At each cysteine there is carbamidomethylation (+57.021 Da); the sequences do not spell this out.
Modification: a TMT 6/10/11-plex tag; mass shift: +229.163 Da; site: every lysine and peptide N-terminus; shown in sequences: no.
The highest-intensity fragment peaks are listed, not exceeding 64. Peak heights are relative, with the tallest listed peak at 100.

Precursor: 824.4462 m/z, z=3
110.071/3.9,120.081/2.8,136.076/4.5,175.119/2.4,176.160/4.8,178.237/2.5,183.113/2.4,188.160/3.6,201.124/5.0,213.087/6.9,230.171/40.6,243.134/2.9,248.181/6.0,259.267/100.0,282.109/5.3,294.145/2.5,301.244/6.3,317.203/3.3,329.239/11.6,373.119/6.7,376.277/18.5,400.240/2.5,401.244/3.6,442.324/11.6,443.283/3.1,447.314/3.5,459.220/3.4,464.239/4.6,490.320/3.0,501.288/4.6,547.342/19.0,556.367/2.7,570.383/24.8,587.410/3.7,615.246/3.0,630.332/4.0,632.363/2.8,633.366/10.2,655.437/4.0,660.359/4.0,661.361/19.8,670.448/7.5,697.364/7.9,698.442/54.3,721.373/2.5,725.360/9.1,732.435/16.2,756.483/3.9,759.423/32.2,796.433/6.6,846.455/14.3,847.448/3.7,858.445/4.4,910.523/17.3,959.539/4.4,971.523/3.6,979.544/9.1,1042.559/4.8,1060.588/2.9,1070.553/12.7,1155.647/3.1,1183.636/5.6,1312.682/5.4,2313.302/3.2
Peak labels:
y1 +K: 376.277
y2 +N: 490.320
y3 +G: 547.342
y5 +PN[Deamidated]: 759.423
y6 +S: 846.455
y7 +I: 959.539
y8 +T: 1060.588
b1 +V: 329.239
b2 +L: 442.324
b3 +Q: 570.383
b4 +Q: 698.442
b6 +PN[Deamidated]: 910.523
b7 +C: 1070.553
b8 +L: 1183.636
b9 +E: 1312.682
a1: 301.244
a4: 670.448
a7: 1042.559
a8: 1155.647
internal VT-H2O: 183.113
internal VT: 201.124
internal PN[Deamidated]: 213.087
internal LE: 243.134
internal PN[Deamidated]C: 373.119
internal VTIS: 401.244
internal PN[Deamidated]CLE: 615.246
tag ion: 230.171
Leading candidate: VLQQPN[Deamidated]CLEVTISPN[Deamidated]GNK
Conf.: confident
Alternative assignments: none found
Monoisotopic mass: 2470.3143 Da; Matched intensity: 54%; Bonds covered: 15 of 17; Protein: Spore coat protein E (cotE, P14016); Location: 107-124; Precursor neutral mass: 2470.317 Da; Order not fixed by the main ion series: P5-N6, P14-N15

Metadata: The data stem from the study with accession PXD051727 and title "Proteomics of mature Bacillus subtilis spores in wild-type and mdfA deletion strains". The sample originates from Bacillus subtilis PY79. Sample conditions: strain: PY79; material: mature spores; extract: high pH reversed-phase peptide fraction; fraction: 3. Digestion protease: trypsin. Which instrument? Orbitrap Fusion.